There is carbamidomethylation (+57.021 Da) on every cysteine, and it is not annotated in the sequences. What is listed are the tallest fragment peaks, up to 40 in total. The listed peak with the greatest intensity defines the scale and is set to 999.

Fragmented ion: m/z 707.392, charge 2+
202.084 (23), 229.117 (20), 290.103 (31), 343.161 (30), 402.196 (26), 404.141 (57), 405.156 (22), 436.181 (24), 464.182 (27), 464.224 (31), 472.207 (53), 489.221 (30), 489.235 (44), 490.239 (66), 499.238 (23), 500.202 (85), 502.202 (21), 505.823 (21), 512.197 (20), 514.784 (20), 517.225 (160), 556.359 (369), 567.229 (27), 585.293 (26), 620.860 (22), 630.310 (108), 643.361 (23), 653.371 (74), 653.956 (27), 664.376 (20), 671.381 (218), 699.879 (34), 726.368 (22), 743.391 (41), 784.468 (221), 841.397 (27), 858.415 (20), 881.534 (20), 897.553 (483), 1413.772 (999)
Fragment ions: 556.359: y5, 671.381: y6 +D, 784.468: y7 +I, 897.553: y8 +L, 505.823: y9 2+ +I, 290.103: b3 +SSD, 404.141: b4 +N, 517.225: b5 +I, 630.310: b6 +L, 743.391: b7 +I, 858.415: b8 +D, 653.371: y6-H2O, 500.202: b5-NH3, 726.368: b7-NH3, 841.397: b8-NH3, 489.235: a5, 1413.772: parent, 229.117: internal ID, 343.161: internal DNI
Ranking:
1. SSDNILIDGPVKR (confident)
Mods: none
Molecular formula: C60H104N18O21
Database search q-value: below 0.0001
From protein: Transporter, hypothetical (BruAb1_0302, Q57F79)
Protein positions: 333-345
Species: Brucella abortus
Observed mass: 1412.769 Da
Order taken from the database: S1-D3, G9-R13

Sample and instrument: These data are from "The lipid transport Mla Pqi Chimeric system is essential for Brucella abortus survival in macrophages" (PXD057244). The sample was prepared from Brucella abortus. Protein digestion was performed with trypsin. Analysis was carried out on timsTOF Pro.